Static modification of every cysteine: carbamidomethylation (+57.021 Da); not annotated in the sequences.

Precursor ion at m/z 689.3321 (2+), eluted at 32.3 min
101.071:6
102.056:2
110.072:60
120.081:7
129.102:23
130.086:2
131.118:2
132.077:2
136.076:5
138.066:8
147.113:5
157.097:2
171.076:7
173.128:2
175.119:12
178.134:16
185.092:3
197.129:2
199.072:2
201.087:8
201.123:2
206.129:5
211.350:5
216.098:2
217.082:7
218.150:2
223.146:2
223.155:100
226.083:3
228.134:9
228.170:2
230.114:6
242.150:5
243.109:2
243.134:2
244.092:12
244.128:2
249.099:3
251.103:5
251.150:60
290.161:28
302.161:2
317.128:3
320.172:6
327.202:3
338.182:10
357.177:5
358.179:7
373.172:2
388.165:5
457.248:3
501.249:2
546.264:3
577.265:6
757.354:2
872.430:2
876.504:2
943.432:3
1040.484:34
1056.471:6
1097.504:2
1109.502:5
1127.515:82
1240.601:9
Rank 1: HISPSSSSLFCR
Assignment confidence: 80%
Also possible: something else, probability 20%
What each peak is: 110.072 -> imm(H) | 120.081 -> imm(F) | 157.097 -> int(SP-28) | 173.128 -> int(IS-28) | 175.119 -> y(1) | 185.092 -> int(SP) | 201.123 -> int(IS) | 223.155 -> a(2) | 251.150 -> b(2) | 320.172 -> b(3)-18 | 338.182 -> b(3) | 943.432 -> y(8) | 1040.484 -> y(9) | 1109.502 -> y(10)-18 | 1127.515 -> y(10) | 1240.601 -> y(11)

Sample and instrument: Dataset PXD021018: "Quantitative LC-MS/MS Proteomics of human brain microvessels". Organism: Homo sapiens. Label-free quantitative proteomics of microvessels isolated from human brain samples to measure drug-metabolizing enzymes, transporters and other proteins for use in physiologically based pharmacokinetic models. The samples are individual donor brains. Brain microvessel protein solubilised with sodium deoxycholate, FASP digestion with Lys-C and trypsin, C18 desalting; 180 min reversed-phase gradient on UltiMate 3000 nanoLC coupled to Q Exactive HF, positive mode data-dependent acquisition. Sample conditions: material: brain microvessels; extract: tryptic peptides (FASP). Proteins were cut into peptides with trypsin. Fragmentation: HCD; instrument: Q Exactive HF.